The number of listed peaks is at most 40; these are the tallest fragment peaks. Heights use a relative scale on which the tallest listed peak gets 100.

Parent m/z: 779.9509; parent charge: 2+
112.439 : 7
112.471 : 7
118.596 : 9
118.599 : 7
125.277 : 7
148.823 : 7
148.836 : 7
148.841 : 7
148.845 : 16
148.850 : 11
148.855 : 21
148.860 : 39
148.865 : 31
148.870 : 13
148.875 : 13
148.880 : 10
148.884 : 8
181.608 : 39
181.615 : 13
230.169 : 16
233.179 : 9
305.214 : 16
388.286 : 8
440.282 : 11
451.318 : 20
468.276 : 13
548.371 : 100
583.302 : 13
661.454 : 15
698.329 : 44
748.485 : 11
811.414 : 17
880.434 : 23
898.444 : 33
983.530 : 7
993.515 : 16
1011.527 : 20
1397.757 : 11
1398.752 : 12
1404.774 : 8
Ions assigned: 548.371 = y2 | 698.329 = b3 | 898.444 = b5 | 880.434 = b5-H2O | 1011.527 = b6 | 451.318 = y1 | 811.414 = b4 | 993.515 = b6-H2O | 305.214 = intact tag | 661.454 = y3 | 468.276 = b1 | 583.302 = b2 | 748.485 = y4 | 440.282 = a1 | 983.530 = a6
Call: (tmtpro)-YDDISLPK(tmtpro), firm, 99%
Modifications: a TMTpro tag on the N-terminus and a TMTpro tag on K8
Chemical formula: C59[13C]14H117N11[15N]4O21
Calculated monoisotopic mass: 1557.8900 Da
Mass error: -1.7 ppm
Share of listed intensity explained: 52%
Bond coverage: 7 of 7
Measured neutral mass: 1557.887 Da
Residues whose order the peaks leave open: none

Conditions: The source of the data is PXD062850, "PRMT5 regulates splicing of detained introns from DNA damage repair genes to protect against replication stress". The specimen is from Homo sapiens. Sample details: material: Merkel cell carcinoma cells. The peptides come from proteins digested with trypsin. Spectra from Orbitrap Eclipse, fragmentation method HCD.